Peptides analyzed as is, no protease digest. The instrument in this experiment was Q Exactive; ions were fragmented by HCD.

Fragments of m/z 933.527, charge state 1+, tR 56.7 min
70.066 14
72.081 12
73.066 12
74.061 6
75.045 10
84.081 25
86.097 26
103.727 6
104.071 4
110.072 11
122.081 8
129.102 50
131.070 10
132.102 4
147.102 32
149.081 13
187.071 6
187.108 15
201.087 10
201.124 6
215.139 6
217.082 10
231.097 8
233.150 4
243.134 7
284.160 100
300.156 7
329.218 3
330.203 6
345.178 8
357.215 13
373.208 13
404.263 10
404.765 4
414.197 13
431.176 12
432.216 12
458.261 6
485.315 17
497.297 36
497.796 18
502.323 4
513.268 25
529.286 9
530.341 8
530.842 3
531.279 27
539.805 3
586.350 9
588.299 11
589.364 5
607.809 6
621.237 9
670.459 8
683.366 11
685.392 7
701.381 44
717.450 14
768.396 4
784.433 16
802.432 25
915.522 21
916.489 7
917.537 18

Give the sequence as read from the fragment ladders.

The precursor at m/z 933.527 with charge 1+ has a neutral mass of 932.520 Da.

Reading the y ions from the C-terminus, with water plus a proton (19.018) as the start:
y1 132.102: +113.084 = L/I
y2 233.150: +101.048 = T
y? 502.323: +269.173 = a gap consistent with L/I + R
y? 589.364: +87.041 = S
y? 717.450: +128.086 = K
Step from the last y ion to MH+: 216.08 = a gap consistent with C + L/I, or D + T, or E + S

Take a proton (1.007) as the start and read the b series from the N-terminus:
b2 217.082: +216.075 = a gap consistent with C + L/I, or D + T, or E + S
b3 345.178: +128.096 = K
b4 432.216: +87.038 = S
b5 531.279: +99.063 = V
b6 588.299: +57.020 = G
b7 701.381: +113.082 = L/I
b8 802.432: +101.051 = T
What remains between the final b ion and the whole peptide (MH+, less water)? 113.08 = L/I

These singly charged ions give only part of the sequence: (216.075 Da)KSVGLTL. L = Leu or Ile.

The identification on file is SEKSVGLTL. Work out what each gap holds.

Gap 216.075 -> SE (216.075)
Peptide mass: 932.518 Da (calculated).

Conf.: 99%
Fragment assignments: b7 at 701.381, b5 at 531.279, imm L/I at 86.097, imm K-NH3 at 84.081, b8 at 802.432, b5-H2O at 513.268, parent-H2O at 915.522, y7 at 717.450, internal SVGL at 357.215, b4-H2O at 414.197, imm V at 72.081, b4 at 432.216, b7-H2O at 683.366, b6 at 588.299, b2 at 217.082, b3 at 345.178, parent-NH3 at 916.489, imm T at 74.061, y2-H2O at 215.139, y6 at 589.364, y5 at 502.323, y1 at 132.102, y2 at 233.150